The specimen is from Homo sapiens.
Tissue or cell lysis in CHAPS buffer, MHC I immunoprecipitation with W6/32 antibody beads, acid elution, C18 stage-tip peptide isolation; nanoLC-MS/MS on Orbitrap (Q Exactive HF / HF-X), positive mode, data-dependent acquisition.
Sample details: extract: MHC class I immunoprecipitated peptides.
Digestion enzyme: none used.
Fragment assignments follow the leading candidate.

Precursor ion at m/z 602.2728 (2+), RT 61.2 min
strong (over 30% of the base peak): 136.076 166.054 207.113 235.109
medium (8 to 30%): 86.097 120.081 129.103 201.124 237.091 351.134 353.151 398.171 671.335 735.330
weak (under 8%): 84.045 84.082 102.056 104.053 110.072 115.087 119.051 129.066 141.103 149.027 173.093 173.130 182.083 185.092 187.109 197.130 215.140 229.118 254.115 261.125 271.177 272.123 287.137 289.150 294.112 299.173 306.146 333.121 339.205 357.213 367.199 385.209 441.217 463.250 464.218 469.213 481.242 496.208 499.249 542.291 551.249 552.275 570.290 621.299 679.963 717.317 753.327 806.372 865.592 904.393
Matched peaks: 86.097 is Imm-L/I | 102.056 is y1-CH4SO | 104.053 is Imm-M | 129.066 is GA internal | 136.076 is Imm-Y | 166.054 is y1 | 173.093 is y2-CH4SO | 173.130 is SL-CO internal | 185.092 is PS internal | 201.124 is SL internal | 207.113 is a2 | 235.109 is b2 | 237.091 is y2 | 254.115 is PSS-H2O internal | 272.123 is PSS internal | 287.137 is y4-CH4SO | 294.112 is y3 | 299.173 is LGGA internal | 306.146 is AYA internal | 333.121 is y4-H2O | 351.134 is y4 | 385.209 is PSSL internal | 398.171 is b3 | 441.217 is a4 | 464.218 is y5 | 469.213 is b4 | 499.249 is PSSLGG internal | 551.249 is y6 | 671.335 is y8-CH4SO | 735.330 is y8 | 806.372 is y9
Matches: {"YAYAPSSLGGAM(+15.99)": "99%"}
Mods: oxidation on M12
Formula: C53H78N12O18S
Calculated monoisotopic mass: 1202.5278 Da
Precursor mass error: +2.7 ppm
Cleavages seen: 9 of 11
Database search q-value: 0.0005
Protein: YTH domain-containing family protein 2 (YTHDF2, Q9Y5A9)
Taxon: Homo sapiens
Residues whose order the peaks leave open: Y1-A2, P5-S6